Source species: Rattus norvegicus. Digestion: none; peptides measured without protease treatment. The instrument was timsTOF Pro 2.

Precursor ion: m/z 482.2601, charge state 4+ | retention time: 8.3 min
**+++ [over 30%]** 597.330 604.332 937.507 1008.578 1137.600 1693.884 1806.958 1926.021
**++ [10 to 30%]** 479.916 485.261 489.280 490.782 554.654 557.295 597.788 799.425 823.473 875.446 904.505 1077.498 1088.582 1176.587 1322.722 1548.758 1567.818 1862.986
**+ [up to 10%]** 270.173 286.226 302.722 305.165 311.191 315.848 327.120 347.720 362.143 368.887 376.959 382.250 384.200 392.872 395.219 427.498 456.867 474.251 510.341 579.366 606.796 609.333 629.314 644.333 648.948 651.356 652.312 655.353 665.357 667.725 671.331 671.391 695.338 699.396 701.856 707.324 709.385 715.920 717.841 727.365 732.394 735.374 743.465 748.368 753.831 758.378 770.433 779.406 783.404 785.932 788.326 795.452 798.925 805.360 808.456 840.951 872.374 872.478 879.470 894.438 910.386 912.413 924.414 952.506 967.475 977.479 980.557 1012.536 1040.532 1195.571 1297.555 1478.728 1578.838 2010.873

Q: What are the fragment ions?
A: y6 (604.332) | y7 +K (732.394) | y8^2 +G (395.219) | y13^2 (665.357) | b3 +PKR (382.250) | b4 +K (510.341) | b6^2 +SP (347.720) | b7 +E (823.473) | b8 +N (937.507) | b9 +A (1008.578) | b10 +E (1137.600) | b11^2 +G (597.788) | b12 +K (1322.722) | b13^3 +D (479.916) | b15^2 +GA (783.404) | b16 +K (1693.884) | b17 +L (1806.958) | b5-H2O (579.366) | b11-H2O (1176.587) | b15-NH3 (1548.758) | a9 (980.557) | precursor (1926.021)

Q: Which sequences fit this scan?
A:
- PKRKSPENAEGKDGAKLT (secure)

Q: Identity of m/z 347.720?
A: m/z 347.720 is assigned as b6^2, that is, the first 6 residues (PKRKSP), charge 2+.

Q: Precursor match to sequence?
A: Theoretical m/z 482.2655; mass error -11.3 ppm.

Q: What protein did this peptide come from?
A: High mobility group nucleosome-binding domain-containing protein 3 (Hmgn3, Q66H40), residues 2 to 19.

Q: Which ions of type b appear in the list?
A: b3, b4, b6, b7, b8, b9, b10, b11, b12, b13, b15, b16 and b17.